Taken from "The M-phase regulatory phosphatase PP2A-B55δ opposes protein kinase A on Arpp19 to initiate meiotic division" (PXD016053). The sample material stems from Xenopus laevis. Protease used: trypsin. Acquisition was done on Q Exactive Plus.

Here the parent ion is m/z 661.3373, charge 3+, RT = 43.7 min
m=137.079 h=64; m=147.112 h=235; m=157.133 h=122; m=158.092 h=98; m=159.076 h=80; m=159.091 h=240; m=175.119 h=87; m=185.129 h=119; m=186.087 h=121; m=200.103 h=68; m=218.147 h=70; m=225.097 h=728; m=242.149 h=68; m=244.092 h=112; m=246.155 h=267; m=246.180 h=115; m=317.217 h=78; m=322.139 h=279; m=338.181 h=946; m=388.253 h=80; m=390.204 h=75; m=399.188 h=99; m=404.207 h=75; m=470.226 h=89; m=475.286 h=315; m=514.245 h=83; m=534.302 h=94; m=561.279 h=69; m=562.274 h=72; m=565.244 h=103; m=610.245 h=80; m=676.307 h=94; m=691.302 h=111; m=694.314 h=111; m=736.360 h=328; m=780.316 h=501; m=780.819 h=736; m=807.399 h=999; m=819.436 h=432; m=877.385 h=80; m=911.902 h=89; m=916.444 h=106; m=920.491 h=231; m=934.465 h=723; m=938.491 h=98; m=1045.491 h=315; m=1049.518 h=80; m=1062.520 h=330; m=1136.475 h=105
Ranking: {"SHIPVSDALQDGTWSAAVK": "99%"}
Mods: none | Calculated monoisotopic mass: 1980.9905 Da | Mass error: -0.2 ppm | Share of listed intensity explained: 67% | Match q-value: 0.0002 | Order not fixed by the main ion series: S1-H2, P4-V5, S6-D7, G12-W14
Fragment matches:
147.112 y1
246.180 y2
317.217 y3
388.253 y4
475.286 y5
819.436 y8
934.465 y9
1062.520 y10
225.097 b2
338.181 b3
534.302 b5
736.360 b7
807.399 b8
404.207 b8(2+)
920.491 b9
916.444 y9-H2O
1045.491 y10-NH3
157.133 AL-CO internal
159.076 GT internal
185.129 AL internal
242.149 LQ internal
244.092 QD internal
399.188 PVSD internal
470.226 PVSDA internal
159.091 imm(W)